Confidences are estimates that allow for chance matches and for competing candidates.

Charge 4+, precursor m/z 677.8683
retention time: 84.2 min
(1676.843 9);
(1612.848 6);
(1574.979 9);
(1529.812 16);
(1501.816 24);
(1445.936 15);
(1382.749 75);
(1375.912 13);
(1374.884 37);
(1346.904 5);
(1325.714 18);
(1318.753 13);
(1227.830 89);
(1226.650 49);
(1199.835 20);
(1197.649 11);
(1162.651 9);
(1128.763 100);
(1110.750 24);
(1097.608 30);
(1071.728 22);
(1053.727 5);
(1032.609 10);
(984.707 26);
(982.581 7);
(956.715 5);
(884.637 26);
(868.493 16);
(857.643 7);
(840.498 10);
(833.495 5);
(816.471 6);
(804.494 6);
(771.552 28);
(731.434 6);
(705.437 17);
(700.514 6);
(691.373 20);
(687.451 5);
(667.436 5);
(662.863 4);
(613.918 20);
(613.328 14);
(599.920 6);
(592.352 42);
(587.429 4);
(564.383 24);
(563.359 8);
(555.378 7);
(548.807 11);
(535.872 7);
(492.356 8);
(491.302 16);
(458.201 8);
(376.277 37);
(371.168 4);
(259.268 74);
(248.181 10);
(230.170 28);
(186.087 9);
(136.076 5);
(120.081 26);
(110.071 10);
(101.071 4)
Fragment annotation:
* 376.277 = y1
* 491.302 = y2
* 592.352 = y3
* 705.437 = y4
* 833.495 = y5
* 1612.848 = y12
* 731.434 = b5
* 868.493 = b6
* 548.807 = b8²⁺
* 613.328 = b9²⁺
* 662.863 = b10²⁺
* 691.373 = b11²⁺
* 816.471 = y5-NH3
* 667.436 = b5-CH4SO
* 804.494 = b6-CH4SO
* 1032.609 = b8-CH4SO
* 840.498 = a6
* 101.071 = imm Q
* 110.071 = imm H
* 120.081 = imm F
* 230.170 = cleaved tag
Best match: (+229.16)-IM(+15.99)IAGHLDEVGFM(+15.99)VTQITDK(+229.16) (near certain, 99%)
Formula: C114[13C]8H200N26[15N]2O36S2
Intensity explained: 25%
Backbone bonds with an ion: 11 of 19
Source protein: Putative aminopeptidase YsdC (ysdC, P94521)
Neutral mass: 2707.444 Da
Residues the ladder does not order: I1-G5, L7-D8, F12-T15

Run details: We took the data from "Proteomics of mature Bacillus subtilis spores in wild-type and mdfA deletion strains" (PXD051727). Organism(s): Bacillus subtilis PY79. Recorded for this sample: strain: PY79; material: mature spores; extract: high pH reversed-phase peptide fraction; fraction: 5. Proteins were subjected to digestion with trypsin. The mass spectrometer was Orbitrap Fusion.